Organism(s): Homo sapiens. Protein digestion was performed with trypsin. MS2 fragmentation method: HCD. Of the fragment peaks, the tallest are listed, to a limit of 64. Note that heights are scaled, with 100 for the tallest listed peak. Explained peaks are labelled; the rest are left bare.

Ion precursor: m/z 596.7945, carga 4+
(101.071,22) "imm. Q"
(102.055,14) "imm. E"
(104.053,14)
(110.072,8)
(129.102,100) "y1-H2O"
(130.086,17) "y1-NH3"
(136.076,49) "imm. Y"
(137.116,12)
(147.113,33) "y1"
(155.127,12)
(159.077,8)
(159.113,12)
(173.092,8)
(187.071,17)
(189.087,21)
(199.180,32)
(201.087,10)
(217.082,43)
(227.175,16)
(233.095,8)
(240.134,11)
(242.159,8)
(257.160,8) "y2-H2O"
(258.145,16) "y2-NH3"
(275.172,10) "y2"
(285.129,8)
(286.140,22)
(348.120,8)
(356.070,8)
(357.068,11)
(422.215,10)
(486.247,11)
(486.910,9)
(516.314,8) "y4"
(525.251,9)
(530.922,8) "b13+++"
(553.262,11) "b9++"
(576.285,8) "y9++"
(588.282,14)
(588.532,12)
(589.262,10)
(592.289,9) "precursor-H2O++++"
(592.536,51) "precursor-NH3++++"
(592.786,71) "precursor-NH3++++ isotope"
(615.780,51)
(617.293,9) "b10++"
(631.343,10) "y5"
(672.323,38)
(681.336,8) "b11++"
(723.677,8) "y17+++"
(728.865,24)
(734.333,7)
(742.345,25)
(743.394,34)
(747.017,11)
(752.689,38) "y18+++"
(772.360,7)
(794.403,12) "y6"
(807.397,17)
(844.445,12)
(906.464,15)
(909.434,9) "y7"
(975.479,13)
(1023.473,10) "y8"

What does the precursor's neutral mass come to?
The neutral mass is 2383.149 Da, from (m/z − 1.00728) × 4.

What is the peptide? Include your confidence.
1. KSVEDRFDQQKNDYDQLQK [0.99]

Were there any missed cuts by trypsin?
3; cleavage was missed after K1, R6 and K11.